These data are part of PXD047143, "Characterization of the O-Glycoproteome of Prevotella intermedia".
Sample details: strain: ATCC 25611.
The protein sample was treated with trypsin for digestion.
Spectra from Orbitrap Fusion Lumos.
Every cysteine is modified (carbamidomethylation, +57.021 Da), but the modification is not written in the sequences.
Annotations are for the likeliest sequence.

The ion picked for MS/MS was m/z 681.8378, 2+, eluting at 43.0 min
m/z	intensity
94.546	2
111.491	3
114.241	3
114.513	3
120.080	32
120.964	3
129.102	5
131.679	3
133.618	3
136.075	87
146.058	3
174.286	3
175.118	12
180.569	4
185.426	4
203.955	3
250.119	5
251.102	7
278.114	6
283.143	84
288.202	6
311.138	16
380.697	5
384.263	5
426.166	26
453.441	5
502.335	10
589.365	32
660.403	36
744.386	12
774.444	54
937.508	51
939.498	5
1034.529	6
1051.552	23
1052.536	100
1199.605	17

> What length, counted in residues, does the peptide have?
11 amino acid residues.

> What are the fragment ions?
120.080 = imm F, 136.075 = imm Y, 175.118 = y1, 250.119 = int(YN-CO), 278.114 = int(YN), 283.143 = a2, 288.202 = y2, 311.138 = b2, 384.263 = y3-NH3, 426.166 = b3, 502.335 = y4, 589.365 = y5, 660.403 = y6, 774.444 = y7, 937.508 = y8, 1034.529 = y9-H2O, 1052.536 = y9, 1199.605 = y10

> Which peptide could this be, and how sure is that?
YFN[Deamidated]YNASTILR
Confidence: confident, 99%

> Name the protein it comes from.
Trypsin (CTM58_04345, A0A2M8TTV5), residues 287 to 297 (not unique: other genes encoding it, 13).